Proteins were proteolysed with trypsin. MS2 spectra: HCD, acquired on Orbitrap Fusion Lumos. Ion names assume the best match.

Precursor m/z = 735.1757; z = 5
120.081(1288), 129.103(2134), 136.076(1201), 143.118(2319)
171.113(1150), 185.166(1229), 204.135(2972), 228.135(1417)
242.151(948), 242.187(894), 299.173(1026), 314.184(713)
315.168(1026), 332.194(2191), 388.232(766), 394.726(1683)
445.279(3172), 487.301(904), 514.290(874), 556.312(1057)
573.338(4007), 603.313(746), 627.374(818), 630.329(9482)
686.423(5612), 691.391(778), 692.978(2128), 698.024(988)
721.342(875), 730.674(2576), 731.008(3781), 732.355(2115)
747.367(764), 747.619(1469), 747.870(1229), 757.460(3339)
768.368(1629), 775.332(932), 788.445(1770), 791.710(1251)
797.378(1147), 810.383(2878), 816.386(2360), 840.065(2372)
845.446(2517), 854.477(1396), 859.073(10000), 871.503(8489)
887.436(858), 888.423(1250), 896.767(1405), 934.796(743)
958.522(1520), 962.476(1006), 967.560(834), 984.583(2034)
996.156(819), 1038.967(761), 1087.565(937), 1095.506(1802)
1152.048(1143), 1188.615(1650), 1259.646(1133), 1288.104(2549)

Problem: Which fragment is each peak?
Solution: 859.073: b24+++, 871.503: y8+, 686.423: y6+, 573.338: y5+, 731.008: b19+++ M+1, 757.460: y7+, 445.279: y4+, 204.135: y2+, 730.674: b19+++, 1288.104: b24++, 840.065: b23+++, 816.386: b22+++, 143.118: int GL-CO, 332.194: y3+, 129.103: y1-H2O+, 692.978: b18+++, 984.583: y9+, 1095.506: b19++, 768.368: b20+++, 228.135: int LN, 896.767: b25+++, 854.477: y8-NH3+, 888.423: b7+, 171.113: int GL, 797.378: b21+++, 1152.048: b20++, 556.312: y5-NH3+, 299.173: int LNA, 315.168: y3-NH3+, 242.151: int LQ, 775.332: b6+, 242.187: b2+, 967.560: y9-NH3+, 996.156: b28+++, 1038.967: b18++, 314.184: y3-H2O+

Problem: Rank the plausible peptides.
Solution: {"LKEEC(cam)DIPVMHDDQHGTAIISGAGLLNALQIQGK": "firm, 99%"}

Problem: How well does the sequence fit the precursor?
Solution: A theoretical m/z of 735.1762 puts the error at -0.7 ppm.